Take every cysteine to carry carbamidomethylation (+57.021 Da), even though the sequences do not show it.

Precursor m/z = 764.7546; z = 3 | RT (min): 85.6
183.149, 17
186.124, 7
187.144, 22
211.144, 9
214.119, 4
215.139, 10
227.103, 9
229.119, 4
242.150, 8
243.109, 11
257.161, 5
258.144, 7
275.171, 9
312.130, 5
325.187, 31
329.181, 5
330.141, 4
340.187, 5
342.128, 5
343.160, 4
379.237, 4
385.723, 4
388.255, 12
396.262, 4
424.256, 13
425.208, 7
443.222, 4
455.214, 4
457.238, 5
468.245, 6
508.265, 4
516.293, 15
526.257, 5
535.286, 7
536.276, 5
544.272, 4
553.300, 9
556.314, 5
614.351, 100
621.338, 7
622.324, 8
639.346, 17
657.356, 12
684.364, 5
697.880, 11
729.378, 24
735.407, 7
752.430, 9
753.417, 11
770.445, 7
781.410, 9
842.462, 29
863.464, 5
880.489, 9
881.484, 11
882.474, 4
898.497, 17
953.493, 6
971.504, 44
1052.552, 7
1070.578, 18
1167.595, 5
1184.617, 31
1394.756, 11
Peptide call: TINQSLLQPLNVEIDPEIQK
Reliability: 0.99
Error: +2.0 ppm; Explained intensity: 84%; Backbone bonds with an ion: 15 of 19; Protein match: Keratin, type II cytoskeletal 1 (KRT1, P04264); Position in protein: 156-175; Precursor neutral mass: 2291.242 Da
Peak assignments: 275.171 y2 | 388.255 y3 | 614.351 y5 | 729.378 y6 | 842.462 y7 | 971.504 y8 | 1070.578 y9 | 1184.617 y10 | 1394.756 y12 | 697.880 y12^2+ | 215.139 b2 | 329.181 b3 | 457.238 b4 | 544.272 b5 | 657.356 b6 | 770.445 b7 | 898.497 b8 | 257.161 y2-18 | 258.144 y2-17 | 953.493 y8-18 | 1167.595 y10-17 | 526.257 b5-18 | 639.346 b6-18 | 752.430 b7-18 | 753.417 b7-17 | 880.489 b8-18 | 187.144 a2 | 183.149 int(PL-28) | 186.124 int(NV-28) | 211.144 int(PL) | 214.119 int(NV) | 227.103 int(PE) | 229.119 int(VE) | 242.150 int(LQ) | 243.109 int(NQ) | 312.130 int(NQS-18) | 325.187 int(PLN) | 330.141 int(NQS) | 340.187 int(PEI) | 342.128 int(DPE) | 343.160 int(NVE) | 424.256 int(PLNV) | 443.222 int(INQS) | 455.214 int(EIDP) | 468.245 int(PEIQ) | 553.300 int(PLNVE)

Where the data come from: Organism(s): Homo sapiens. The fragments were produced by HCD.